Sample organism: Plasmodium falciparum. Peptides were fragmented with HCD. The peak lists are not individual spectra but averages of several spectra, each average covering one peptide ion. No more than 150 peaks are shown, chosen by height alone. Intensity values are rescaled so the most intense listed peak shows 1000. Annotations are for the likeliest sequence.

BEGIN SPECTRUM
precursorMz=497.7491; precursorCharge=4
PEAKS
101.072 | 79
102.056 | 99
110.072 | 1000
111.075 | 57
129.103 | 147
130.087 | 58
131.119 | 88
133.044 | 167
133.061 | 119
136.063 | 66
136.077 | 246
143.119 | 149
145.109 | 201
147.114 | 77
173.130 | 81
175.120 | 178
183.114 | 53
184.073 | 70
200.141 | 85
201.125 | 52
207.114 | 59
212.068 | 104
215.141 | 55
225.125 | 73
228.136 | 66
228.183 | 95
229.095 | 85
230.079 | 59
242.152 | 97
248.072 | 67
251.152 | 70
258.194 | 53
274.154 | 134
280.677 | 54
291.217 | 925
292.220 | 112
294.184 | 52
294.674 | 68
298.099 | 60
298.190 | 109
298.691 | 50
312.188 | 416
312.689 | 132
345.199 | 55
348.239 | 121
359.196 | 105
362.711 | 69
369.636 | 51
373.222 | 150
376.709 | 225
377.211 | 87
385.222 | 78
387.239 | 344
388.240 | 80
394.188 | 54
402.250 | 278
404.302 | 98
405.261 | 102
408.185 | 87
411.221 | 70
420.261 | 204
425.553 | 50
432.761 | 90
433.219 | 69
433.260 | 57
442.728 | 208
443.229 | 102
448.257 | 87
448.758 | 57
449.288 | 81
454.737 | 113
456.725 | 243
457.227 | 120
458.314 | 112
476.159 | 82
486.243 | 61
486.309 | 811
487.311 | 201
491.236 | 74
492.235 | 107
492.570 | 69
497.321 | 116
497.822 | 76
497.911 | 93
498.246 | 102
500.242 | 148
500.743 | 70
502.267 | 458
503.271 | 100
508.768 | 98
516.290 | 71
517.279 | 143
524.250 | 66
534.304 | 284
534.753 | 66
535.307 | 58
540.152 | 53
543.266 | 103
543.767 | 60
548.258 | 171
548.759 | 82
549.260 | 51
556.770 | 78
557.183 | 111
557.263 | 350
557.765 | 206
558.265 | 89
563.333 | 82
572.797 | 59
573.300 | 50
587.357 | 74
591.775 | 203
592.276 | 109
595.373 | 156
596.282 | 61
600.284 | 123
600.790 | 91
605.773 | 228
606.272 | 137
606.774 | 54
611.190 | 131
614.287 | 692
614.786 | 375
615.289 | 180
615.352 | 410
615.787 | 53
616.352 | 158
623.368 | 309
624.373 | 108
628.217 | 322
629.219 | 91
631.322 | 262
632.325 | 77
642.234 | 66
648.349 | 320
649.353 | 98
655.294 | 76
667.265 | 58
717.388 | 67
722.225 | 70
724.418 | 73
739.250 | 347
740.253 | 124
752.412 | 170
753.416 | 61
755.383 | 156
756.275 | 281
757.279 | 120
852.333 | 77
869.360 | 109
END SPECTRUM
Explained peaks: 291.22 -> y1+ +K[iTRAQ4plex] | 420.26 -> y2+ +E | 534.30 -> y3+ +N | 648.35 -> y4+ +N | 258.19 -> b1+ +[iTRAQ4plex]-L | 373.22 -> b2+ +D | 502.27 -> b3+ +E | 615.35 -> b4+ +I | 752.41 -> b5+ +H | 376.71 -> b5++ | 456.73 -> b6++ +C[Carbamidomethyl] | 500.24 -> b7++ +S | 557.26 -> b8++ +N | 614.29 -> b9++ +N | 402.25 -> y2-H2O+ | 516.29 -> y3-H2O+ | 517.28 -> y3-NH3+ | 631.32 -> y4-NH3+ | 491.24 -> b7-H2O++ | 548.26 -> b8-H2O++ | 605.77 -> b9-NH3++ | 587.36 -> a4+ | 724.42 -> a5+ | 200.14 -> internal-NI-CO | 228.14 -> internal-NI | 229.10 -> internal-NN | 248.07 -> internal-C[Carbamidomethyl]S | 251.15 -> internal-IH | 298.10 -> internal-HC[Carbamidomethyl] | 476.16 -> internal-C[Carbamidomethyl]SNN | 102.06 -> immonium E | 110.07 -> immonium H | 133.04 -> immonium C(cam) | 145.11 -> tag ion | 111.08 -> immonium H iso1 | 292.22 -> y1+ iso1 | 377.21 -> b5++ iso1 | 457.23 -> b6++ iso1 | 500.74 -> b7++ iso1 | 503.27 -> b3+ iso1 | 535.31 -> y3+ iso1 | 548.76 -> b8-H2O++ iso1 | 549.26 -> b8-H2O++ iso2 | 557.77 -> b8++ iso1 | 558.27 -> b8++ iso2 | 606.27 -> b9-NH3++ iso1 | 606.77 -> b9-NH3++ iso2 | 614.79 -> b9++ iso1 | 615.29 -> b9++ iso2 | 615.79 -> b9++ iso3 | 616.35 -> b4+ iso1 | 632.33 -> y4-NH3+ iso1 | 649.35 -> y4+ iso1 | 753.42 -> b5+ iso1
Possible identities:
* [iTRAQ4plex]-LDEIHC[Carbamidomethyl]SNNINNEK[iTRAQ4plex] (confidence 99%)
Chemical formula: C76[13C]6H134N24[15N]2O29S; Theoretical neutral mass: 1986.9673 Da; Share of listed intensity explained: 48%; Backbone bonds with an ion: 13 of 13